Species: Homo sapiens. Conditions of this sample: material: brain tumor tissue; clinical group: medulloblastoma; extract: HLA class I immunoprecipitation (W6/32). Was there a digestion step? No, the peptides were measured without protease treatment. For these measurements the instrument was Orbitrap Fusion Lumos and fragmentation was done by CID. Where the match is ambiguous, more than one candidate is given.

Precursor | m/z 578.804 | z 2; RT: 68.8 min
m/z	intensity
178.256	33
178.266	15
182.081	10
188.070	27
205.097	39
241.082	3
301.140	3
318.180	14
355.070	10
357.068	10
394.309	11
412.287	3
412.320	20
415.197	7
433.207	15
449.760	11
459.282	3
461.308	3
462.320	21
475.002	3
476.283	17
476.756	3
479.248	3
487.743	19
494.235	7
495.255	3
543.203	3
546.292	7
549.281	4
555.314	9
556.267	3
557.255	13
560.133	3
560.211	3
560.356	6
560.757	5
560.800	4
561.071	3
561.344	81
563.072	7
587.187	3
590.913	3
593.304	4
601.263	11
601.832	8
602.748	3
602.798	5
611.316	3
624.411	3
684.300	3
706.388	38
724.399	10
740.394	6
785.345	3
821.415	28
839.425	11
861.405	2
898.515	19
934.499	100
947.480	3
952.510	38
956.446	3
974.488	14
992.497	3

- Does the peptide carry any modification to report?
  No.

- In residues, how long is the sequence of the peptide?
  The peptide has 9 residues.

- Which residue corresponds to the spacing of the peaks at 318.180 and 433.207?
  Between the peaks lies a gap of 115.027, matching aspartate (D), for which the residue mass is 115.027.

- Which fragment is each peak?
  205.097: y1
318.180: y2
433.207: y3
546.292: y4
898.515: y7
449.760: y7^2
611.316: b5
724.399: b6
839.425: b7
952.510: b8
476.756: b8^2
415.197: y3-H2O
241.082: b2-H2O
494.235: b4-H2O
593.304: b5-H2O
706.388: b6-H2O
821.415: b7-H2O
934.499: b8-H2O

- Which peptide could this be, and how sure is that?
  EEPRVIDLW [high]

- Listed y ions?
  y1, y2, y3, y4 and y7.